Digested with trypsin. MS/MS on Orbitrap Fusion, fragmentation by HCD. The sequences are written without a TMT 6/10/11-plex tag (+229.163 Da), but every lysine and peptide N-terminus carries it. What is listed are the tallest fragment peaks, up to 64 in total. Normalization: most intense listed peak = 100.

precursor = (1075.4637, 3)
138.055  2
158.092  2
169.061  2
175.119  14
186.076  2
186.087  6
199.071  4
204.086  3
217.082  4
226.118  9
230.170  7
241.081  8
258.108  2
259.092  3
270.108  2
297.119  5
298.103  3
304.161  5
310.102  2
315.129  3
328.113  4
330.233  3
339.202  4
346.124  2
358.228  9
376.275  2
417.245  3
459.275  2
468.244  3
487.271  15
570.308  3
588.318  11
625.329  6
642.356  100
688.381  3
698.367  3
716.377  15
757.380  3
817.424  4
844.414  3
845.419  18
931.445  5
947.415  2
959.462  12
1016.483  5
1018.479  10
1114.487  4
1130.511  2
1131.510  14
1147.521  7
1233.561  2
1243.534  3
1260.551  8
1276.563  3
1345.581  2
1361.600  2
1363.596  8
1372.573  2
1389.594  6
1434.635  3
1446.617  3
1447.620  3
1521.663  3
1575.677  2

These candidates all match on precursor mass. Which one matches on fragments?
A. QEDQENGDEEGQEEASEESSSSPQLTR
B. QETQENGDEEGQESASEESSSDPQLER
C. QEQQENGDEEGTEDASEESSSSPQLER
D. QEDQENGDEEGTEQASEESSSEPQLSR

B, peptide QETQENGDEEGQESASEESSSDPQLER.

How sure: 0.99
Fragment assignments:
642.356: y5
845.419: b5
487.271: b2
716.377: b4
175.119: y1
1131.510: b8
959.462: b6
588.318: b3
1018.479: y9
226.118: int. PQ
358.228: b1
1260.551: b9
1363.596: y12
241.081: int. EE-H2O
230.170: whole tag
1147.521: y10
1389.594: b10
186.087: int. GQ
625.329: y5-NH3
931.445: y8
304.161: y2
1016.483: b7
297.119: int. EGQ-H2O
1114.487: b8-NH3
217.082: int. ES
339.202: int. PQL
328.113: int. SEE-H2O
199.071: int. ES-H2O
817.424: a5
844.414: y7
1276.563: y11
417.245: y3
1521.663: y14
688.381: a4
315.129: int. EGQ
1447.620: b11 iso1
330.233: a1
259.092: int. EE
570.308: b3-H2O
757.380: y6
468.244: int. PQLE
698.367: b4-H2O
1446.617: b11
1434.635: y13
1243.534: b9-NH3
346.124: int. SEE
459.275: a2
258.108: int. QE
1372.573: b10-NH3
1345.581: y12-H2O
1361.600: a10
158.092: y1-NH3